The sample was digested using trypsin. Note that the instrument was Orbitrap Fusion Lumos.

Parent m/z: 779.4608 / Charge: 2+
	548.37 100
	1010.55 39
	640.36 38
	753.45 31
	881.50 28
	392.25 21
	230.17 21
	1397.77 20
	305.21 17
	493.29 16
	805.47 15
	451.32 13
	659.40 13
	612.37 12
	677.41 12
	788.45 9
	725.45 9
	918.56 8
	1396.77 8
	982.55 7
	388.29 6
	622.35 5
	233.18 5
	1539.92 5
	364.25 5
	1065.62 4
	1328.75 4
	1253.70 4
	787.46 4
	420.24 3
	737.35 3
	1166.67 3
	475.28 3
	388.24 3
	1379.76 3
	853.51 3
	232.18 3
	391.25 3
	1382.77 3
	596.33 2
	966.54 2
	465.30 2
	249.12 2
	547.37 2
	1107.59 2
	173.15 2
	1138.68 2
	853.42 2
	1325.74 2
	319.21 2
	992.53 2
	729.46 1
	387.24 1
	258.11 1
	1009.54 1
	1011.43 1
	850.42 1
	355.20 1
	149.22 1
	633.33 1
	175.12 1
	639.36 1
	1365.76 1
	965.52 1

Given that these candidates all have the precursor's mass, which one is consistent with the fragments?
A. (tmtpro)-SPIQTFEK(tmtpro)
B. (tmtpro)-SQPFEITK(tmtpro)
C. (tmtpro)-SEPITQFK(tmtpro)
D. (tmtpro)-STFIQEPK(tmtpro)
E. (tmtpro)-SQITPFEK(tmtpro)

D

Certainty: 99%
Marked peaks:
internal TF 249.12
internal QE 258.11
whole tag 305.21
a1 364.25
b1 392.25
y1 451.32
a2 465.30
b2-H2O 475.28
b2 493.29
y2 548.37
a3 612.37
b3-H2O 622.35
b3 640.36
y3-H2O 659.40
y3 677.41
a4 725.45
b4 753.45
y4-H2O 787.46
y4-NH3 788.45
y4 805.47
a5 853.51
b5 881.50
y5 918.56
a6 982.55
b6-H2O 992.53
b6 1010.55
y6 1065.62
b7 1107.59
y7 1166.67